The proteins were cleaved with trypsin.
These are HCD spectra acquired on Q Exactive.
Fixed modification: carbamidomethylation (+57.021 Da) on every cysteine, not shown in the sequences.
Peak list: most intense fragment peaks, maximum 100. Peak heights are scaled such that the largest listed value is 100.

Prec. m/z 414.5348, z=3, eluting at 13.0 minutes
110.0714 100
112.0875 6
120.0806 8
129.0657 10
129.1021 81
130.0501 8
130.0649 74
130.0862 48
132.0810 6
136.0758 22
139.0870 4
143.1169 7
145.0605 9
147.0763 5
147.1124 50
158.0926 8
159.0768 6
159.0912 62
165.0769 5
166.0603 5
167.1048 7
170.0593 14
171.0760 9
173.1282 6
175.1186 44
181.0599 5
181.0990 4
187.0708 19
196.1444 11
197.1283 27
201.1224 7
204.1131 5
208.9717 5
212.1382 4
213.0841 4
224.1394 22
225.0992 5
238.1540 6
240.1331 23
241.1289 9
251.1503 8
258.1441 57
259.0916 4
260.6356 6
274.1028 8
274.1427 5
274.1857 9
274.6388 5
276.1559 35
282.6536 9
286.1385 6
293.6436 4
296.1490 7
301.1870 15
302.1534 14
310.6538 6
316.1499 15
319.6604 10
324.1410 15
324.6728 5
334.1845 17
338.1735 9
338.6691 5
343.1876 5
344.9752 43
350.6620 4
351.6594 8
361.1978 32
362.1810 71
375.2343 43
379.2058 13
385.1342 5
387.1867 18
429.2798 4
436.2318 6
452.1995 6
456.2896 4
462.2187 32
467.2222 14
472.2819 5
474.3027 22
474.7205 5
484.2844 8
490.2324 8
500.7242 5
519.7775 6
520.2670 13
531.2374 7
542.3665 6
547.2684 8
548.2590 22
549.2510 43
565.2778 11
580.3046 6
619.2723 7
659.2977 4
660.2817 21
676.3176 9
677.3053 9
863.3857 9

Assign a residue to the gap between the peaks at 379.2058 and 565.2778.
Difference 186.0720, in line with tryptophan (W) (residue mass 186.0793).

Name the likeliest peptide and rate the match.
QIHWQSGEEK
Conf.: 99%
Alternative assignments: none close

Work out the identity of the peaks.
147.1124: y1
276.1559: y2
462.2187: y4
549.2510: y5
677.3053: y6
863.3857: y7
500.7242: y8++
379.2058: b3
565.2778: b4
129.1021: y1-H2O
130.0862: y1-NH3
258.1441: y2-H2O
387.1867: y3-H2O
531.2374: y5-H2O
659.2977: y6-H2O
660.2817: y6-NH3
224.1394: b2-H2O
361.1978: b3-H2O
362.1810: b3-NH3
547.2684: b4-H2O
548.2590: b4-NH3
274.1427: b4-H2O++
274.6388: b4-NH3++
676.3176: b5-NH3
338.1735: b5-H2O++
338.6691: b5-NH3++
474.7205: b8-H2O++
145.0605: SG internal
159.0768: GE-CO internal
187.0708: GE internal
251.1503: IH internal
259.0916: EE internal
274.1028: SGE internal
452.1995: HWQ internal
110.0714: imm(H)
159.0912: imm(W)

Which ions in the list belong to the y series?
y1, y2, y4, y5, y6, y7 and y8.

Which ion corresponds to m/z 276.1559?
The ion at m/z 276.1559 is y2, corresponding to the last 2 residues (EK), charge 1+.

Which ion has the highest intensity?
m/z 110.0714, ion imm(H), the immonium ion of histidine.

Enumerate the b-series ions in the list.
b3 and b4.